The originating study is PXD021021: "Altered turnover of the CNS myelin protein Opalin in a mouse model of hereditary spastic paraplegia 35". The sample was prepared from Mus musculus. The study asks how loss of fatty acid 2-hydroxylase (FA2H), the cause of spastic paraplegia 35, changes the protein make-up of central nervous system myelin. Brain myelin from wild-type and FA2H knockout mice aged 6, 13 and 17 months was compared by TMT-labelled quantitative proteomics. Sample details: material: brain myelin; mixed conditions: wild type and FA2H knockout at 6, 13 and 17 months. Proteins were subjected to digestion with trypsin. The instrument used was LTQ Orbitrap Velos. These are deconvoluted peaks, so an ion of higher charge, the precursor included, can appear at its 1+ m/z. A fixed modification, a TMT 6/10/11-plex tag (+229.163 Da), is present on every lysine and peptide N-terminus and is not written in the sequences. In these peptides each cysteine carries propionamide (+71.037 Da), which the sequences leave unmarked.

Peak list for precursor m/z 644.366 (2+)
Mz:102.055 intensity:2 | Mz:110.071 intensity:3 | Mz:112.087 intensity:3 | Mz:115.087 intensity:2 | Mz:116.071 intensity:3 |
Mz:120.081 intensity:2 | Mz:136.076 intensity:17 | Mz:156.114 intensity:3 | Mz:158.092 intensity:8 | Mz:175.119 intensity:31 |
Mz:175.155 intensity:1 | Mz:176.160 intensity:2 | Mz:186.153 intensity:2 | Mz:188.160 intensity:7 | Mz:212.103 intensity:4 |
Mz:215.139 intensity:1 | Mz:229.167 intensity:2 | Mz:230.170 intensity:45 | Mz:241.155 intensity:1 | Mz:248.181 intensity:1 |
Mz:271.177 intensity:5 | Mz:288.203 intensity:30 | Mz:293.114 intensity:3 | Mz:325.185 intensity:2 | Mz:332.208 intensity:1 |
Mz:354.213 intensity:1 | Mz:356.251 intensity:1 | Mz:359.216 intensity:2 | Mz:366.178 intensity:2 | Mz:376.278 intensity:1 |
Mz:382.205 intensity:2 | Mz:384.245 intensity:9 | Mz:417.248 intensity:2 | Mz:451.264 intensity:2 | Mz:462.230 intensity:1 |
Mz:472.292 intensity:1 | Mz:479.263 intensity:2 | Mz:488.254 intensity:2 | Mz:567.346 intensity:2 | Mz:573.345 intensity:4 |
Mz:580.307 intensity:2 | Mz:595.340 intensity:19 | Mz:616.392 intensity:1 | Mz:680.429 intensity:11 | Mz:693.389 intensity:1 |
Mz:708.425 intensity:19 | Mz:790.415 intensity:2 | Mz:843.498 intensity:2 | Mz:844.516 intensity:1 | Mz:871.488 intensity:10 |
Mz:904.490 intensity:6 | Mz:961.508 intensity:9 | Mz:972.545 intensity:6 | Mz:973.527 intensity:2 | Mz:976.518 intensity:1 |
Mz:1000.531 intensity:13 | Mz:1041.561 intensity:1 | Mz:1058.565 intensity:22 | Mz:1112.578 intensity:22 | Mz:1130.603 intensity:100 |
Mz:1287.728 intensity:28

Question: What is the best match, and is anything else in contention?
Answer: PGPNIYELR - confident

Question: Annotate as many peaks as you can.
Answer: cleaved tag 230.170, y1 175.119, y2 288.203, prec 1287.728, b5 708.425, b4 595.340, imm Y 136.076, b7 1000.531, a5 680.429, b6 871.488, y8 961.508, b2 384.245, y1-NH3 158.092, y7 904.490, y2-NH3 271.177, imm R-NH3 112.087, a4 567.346, a6 843.498, y4 580.307, int(PNI) 325.185, y6-NH3 790.415, y3 417.248, imm E 102.055, int(PNIY) 488.254, y5 693.389, a2 356.251

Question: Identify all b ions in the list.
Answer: b2, b4, b5, b6 and b7.

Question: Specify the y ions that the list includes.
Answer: y1, y2, y3, y4, y5, y7 and y8.

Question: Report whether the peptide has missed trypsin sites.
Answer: None were missed.

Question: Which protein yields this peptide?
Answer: Protein NipSnap homolog 2 (Nipsnap2, O55126), residues 177 to 185; it is shared, with other genes numbering 1.